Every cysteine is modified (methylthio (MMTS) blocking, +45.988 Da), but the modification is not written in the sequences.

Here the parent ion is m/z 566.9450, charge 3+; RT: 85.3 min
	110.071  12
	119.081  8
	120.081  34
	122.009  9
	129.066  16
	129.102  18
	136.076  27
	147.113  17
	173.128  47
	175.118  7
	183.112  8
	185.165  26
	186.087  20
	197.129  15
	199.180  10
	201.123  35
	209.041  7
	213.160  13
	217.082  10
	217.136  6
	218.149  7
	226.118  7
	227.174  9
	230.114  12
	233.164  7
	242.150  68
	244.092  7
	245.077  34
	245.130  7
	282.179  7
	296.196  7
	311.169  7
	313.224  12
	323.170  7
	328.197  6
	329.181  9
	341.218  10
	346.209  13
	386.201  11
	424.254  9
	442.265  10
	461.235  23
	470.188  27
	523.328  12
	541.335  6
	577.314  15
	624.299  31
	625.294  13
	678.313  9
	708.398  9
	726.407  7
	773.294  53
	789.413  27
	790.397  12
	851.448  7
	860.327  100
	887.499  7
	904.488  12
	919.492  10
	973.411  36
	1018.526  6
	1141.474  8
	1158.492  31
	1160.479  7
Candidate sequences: {"GALVTVGQLSCYDQAK": "very high, 99%"}
Theoretical neutral mass: 1697.8117 Da; Explained intensity: 60%; Observed mass: 1697.813 Da; Order not shown by the fragments: G1-A2, G7-Q8
Peaks accounted for:
860.327,y7
242.150,b3
773.294,y6
973.411,y8
201.123,y2-NH3
1158.492,y10
624.299,y5
136.076,Y immonium
185.165,internal LV-CO
461.235,y4
186.087,internal GQ
129.102,y1-H2O
147.113,y1
129.066,b2
346.209,y3
213.160,internal LV
523.328,b6-H2O
313.224,a4
386.201,internal TVGQ
341.218,b4
442.265,b5
424.254,b5-H2O
329.181,y3-NH3
708.398,b8-H2O
1141.474,y10-NH3
218.149,y2
726.407,b8
244.092,internal DQ
328.197,y3-H2O
541.335,b6

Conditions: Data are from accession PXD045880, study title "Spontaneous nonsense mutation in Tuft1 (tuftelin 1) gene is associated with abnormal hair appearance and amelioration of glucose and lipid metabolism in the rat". Source species: Rattus norvegicus. Conditions of this sample: strain: BXH6 recombinant inbred; material: liver; genotype: wild type. The proteins were cleaved with trypsin. Fragmentation: HCD; instrument: Orbitrap Exploris 480.